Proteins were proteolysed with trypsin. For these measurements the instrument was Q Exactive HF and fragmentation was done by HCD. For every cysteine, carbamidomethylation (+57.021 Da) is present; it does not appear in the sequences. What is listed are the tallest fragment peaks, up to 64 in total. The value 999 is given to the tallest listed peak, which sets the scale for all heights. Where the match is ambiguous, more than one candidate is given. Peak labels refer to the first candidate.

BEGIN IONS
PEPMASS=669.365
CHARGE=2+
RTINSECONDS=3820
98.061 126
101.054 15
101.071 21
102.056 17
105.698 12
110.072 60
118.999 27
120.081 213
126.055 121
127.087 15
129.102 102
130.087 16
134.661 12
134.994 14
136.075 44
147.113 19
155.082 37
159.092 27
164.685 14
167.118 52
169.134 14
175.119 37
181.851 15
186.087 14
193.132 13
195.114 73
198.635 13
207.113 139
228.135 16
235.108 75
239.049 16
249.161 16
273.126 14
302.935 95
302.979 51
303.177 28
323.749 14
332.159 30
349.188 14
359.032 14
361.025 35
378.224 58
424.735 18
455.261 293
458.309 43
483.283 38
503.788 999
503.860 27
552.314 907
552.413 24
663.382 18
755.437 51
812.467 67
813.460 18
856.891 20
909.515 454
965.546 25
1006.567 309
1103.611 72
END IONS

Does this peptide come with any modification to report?
None.

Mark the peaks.
* 175.119 = y_1 +R
* 458.309 = y_4 +GLL
* 755.437 = y_7 +PAE
* 378.224 = y_7²⁺
* 812.467 = y_8 +G
* 909.515 = y_9 +P
* 455.261 = y_9²⁺
* 1006.567 = y_10 +P
* 503.788 = y_10²⁺
* 1103.611 = y_11 +P
* 552.314 = y_11²⁺
* 235.108 = b_2 +SF
* 332.159 = b_3 +P
* 207.113 = a_2
* 127.087 = internal PG-CO
* 155.082 = internal PG
* 167.118 = internal PP-CO
* 195.114 = internal PP
* 349.188 = internal PPPG
* 102.056 = imm E
* 120.081 = imm F

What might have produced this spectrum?
SFPPPGPAEGLLR
Est. probability: 99%

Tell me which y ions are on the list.
y1, y4, y7, y8, y9, y10 and y11.